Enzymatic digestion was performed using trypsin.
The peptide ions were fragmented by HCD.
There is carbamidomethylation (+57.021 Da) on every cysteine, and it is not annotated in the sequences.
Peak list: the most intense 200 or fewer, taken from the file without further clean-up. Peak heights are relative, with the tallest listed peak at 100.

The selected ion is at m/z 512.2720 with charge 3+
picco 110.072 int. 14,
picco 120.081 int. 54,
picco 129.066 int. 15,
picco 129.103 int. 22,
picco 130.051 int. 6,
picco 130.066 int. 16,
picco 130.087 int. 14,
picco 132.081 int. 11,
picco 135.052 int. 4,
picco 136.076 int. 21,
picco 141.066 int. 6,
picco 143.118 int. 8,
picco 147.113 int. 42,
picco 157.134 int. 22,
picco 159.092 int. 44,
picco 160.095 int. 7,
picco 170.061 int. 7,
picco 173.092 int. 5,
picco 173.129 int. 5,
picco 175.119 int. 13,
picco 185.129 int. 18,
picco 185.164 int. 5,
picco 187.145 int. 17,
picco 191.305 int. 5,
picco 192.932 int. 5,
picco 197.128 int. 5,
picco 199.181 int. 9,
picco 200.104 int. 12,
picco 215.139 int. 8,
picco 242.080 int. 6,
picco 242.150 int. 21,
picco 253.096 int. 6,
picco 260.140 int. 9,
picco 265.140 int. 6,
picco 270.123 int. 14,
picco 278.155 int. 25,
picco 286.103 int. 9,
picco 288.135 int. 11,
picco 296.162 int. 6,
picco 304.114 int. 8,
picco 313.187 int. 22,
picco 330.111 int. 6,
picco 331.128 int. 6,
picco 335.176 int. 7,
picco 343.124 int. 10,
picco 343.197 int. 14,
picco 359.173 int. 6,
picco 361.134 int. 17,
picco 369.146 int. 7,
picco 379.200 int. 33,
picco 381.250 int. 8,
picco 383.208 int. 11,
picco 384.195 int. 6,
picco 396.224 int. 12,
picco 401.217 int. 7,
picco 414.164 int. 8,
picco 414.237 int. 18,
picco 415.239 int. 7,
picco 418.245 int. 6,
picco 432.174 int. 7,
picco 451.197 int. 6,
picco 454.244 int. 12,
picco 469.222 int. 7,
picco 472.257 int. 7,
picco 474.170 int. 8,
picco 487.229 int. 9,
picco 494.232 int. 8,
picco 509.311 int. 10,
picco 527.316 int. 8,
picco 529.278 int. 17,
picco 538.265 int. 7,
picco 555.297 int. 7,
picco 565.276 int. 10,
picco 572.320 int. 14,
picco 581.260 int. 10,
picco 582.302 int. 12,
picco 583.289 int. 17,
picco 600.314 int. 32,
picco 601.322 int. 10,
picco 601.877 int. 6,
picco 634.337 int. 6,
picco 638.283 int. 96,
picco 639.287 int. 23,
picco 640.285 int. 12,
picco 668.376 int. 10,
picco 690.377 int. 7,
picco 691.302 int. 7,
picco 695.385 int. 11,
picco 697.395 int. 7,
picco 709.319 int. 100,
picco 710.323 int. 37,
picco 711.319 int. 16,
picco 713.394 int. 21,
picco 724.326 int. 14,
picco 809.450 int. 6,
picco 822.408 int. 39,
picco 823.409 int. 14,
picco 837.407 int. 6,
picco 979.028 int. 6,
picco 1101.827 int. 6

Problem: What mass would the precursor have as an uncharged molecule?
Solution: 1533.794 Da, calculated as (m/z − 1.00728) × 3.

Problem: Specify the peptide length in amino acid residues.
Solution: Length: 14 residues.

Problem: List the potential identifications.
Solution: WTLQALLAGSDTMK
Probability: 0.99
Lower-ranked matches: none close

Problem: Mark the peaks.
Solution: 129.066 = int. AG; 129.103 = y1-H2O; 130.087 = y1-NH3; 147.113 = y1; 157.134 = int. AL-CO; 159.092 = immonium W; 160.095 = immonium W+i; 185.129 = int. AL; 187.145 = int. TL-CO; 197.128 = int. TL-H2O; 200.104 = int. QA; 215.139 = int. TL; 242.150 = int. LQ; 260.140 = a2; 270.123 = b2-H2O; 278.155 = y2; 286.103 = int. SDT-H2O; 288.135 = b2; 304.114 = int. SDT; 313.187 = int. LQA; 331.128 = int. AGSD; 343.197 = int. TLQ; 361.134 = int. GSDT; 379.200 = y3; 383.208 = b3-H2O; 401.217 = b3; 414.237 = int. TLQA; 415.239 = int. TLQA+i; 494.232 = y4; 529.278 = b4; 572.320 = a5; 581.260 = y5; 582.302 = b5-H2O; 583.289 = b5-NH3; 600.314 = b5; 601.322 = b5+i; 638.283 = y6; 639.287 = y6+i; 640.285 = y6+2i; 691.302 = y7-H2O; 695.385 = b6-H2O; 709.319 = y7; 710.323 = y7+i; 711.319 = y7+2i; 713.394 = b6; 809.450 = b7-NH3; 822.408 = y8; 823.409 = y8+i

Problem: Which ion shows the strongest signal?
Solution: m/z 709.319 corresponds to y7, i.e. the last 7 residues (AGSDTMK), charge 1+.

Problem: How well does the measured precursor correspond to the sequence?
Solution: Theoretical m/z 512.2693; mass error +5.2 ppm.